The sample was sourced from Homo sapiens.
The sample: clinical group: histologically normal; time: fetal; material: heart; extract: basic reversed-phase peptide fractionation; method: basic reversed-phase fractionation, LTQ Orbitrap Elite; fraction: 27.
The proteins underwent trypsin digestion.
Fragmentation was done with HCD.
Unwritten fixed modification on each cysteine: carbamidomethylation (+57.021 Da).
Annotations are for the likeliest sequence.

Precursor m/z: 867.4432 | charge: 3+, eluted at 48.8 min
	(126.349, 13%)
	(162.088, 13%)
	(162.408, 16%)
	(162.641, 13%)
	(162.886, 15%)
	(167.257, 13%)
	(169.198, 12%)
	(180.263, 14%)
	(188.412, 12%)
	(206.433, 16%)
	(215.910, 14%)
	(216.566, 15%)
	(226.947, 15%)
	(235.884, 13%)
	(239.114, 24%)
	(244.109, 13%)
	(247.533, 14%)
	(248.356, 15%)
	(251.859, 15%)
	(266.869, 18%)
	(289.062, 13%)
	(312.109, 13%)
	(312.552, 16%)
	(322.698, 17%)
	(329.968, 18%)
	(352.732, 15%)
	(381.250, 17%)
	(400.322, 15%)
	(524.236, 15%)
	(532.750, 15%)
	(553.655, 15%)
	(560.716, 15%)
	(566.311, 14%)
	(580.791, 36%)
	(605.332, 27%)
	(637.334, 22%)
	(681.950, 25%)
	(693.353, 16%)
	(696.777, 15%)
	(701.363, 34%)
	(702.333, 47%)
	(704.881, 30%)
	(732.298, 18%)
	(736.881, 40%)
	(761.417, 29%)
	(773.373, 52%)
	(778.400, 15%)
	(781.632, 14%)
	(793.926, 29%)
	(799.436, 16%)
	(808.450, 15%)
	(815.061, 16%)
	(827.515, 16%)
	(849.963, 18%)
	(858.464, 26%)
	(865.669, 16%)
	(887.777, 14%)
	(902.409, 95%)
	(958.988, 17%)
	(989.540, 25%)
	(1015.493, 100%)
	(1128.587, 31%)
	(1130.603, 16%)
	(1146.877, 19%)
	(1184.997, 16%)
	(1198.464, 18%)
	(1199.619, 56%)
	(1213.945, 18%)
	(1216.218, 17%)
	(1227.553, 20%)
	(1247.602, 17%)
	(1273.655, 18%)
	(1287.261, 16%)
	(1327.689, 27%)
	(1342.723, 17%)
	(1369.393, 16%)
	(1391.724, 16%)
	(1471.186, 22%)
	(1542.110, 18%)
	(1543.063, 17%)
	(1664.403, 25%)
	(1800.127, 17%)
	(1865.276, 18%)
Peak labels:
702.333 → y5+
773.373 → y6+
902.409 → y7+
1015.493 → y8+
1128.587 → y9+
1199.619 → y10+
1327.689 → y11+
580.791 → b9++
1273.655 → b10+
637.334 → b10++
701.363 → b11++
736.881 → b12++
849.963 → b14++
Putative peptide: KRM(ox)EKDLNELQALIEAHFENR (confidence 0.90)
Mods: oxidation on M3
Intensity explained: 32%
Backbone bonds with an ion: 8 of 20
Protein match: Troponin T, cardiac muscle (TNNT2, P45379)
Organism: Homo sapiens
Order not shown by the fragments: K1-E9, H17-R21